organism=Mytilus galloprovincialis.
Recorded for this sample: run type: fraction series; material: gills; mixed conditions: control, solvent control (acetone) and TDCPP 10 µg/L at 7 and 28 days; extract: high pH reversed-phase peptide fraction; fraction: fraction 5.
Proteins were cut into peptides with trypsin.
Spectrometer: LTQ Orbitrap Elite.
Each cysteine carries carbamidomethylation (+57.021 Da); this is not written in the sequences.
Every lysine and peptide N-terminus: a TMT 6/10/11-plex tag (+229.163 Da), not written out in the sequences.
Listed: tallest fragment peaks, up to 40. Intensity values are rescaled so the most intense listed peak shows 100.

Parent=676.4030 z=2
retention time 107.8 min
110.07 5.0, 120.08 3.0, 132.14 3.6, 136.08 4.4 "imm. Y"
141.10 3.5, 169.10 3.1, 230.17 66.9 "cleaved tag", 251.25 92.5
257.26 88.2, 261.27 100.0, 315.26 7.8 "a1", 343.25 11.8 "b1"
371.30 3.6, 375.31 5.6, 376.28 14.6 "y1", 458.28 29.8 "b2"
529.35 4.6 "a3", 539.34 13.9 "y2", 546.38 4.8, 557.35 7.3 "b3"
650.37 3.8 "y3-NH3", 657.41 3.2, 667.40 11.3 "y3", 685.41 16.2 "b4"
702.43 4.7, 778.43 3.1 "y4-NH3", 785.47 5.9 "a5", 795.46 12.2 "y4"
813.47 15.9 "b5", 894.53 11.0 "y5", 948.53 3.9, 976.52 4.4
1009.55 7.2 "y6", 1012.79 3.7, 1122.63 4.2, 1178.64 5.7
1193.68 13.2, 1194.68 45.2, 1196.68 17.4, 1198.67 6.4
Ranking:
1) LDVQQYK | 99%
Formula: C56[13C]8H104N12[15N]2O17
Monoisotopic mass: 1350.7913 Da
Bonds covered: 6 of 6
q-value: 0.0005
Species: Mytilus galloprovincialis
Neutral mass: 1350.791 Da